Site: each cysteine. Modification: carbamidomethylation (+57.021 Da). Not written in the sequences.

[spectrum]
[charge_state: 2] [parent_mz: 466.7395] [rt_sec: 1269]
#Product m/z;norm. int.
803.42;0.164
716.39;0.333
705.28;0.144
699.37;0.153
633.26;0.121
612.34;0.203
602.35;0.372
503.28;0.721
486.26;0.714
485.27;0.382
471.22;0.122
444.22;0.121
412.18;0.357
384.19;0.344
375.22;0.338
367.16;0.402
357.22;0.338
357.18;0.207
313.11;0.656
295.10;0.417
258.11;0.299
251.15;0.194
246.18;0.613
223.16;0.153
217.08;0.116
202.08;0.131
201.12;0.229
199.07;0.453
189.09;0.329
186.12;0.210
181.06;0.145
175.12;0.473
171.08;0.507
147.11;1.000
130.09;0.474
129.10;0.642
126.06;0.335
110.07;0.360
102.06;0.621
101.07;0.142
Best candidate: ESNVQEVK
Estimated confidence: 99%
Elemental formula: C38H65N11O16
Calculated monoisotopic mass: 931.4611 Da
Precursor error: +3.6 ppm
Intensity explained: 67%
Cleavages seen: 7 of 7
Organism: Bombyx mori
Measured neutral mass: 931.464 Da
Residues the ladder does not order: none
Identified fragments:
| m/z | ion |
|---|---|
| 147.11 | y1 |
| 246.18 | y2 |
| 375.22 | y3 |
| 503.28 | y4 |
| 602.35 | y5 |
| 716.39 | y6 |
| 803.42 | y7 |
| 217.08 | b2 |
| 129.10 | y1-H2O |
| 130.09 | y1-NH3 |
| 485.27 | y4-H2O |
| 486.26 | y4-NH3 |
| 699.37 | y6-NH3 |
| 199.07 | b2-H2O |
| 313.11 | b3-H2O |
| 412.18 | b4-H2O |
| 102.06 | a1 |
| 189.09 | a2 |
| 202.08 | int. SN |
| 258.11 | int. QE |
| 357.18 | int. VQE |
| 471.22 | int. NVQE |
| 101.07 | imm(Q) |

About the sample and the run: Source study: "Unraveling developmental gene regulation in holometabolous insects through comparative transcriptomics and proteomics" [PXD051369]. The material is from Bombyx mori. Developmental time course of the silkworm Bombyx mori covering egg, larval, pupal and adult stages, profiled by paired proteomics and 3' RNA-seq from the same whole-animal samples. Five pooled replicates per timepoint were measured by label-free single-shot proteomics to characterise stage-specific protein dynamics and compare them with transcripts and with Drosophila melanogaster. Conditions of this sample: material: whole animal; time: egg, freshly laid (white); stage: egg. Peptides were produced with trypsin as the protease. Measured on Orbitrap Exploris 480 (HCD).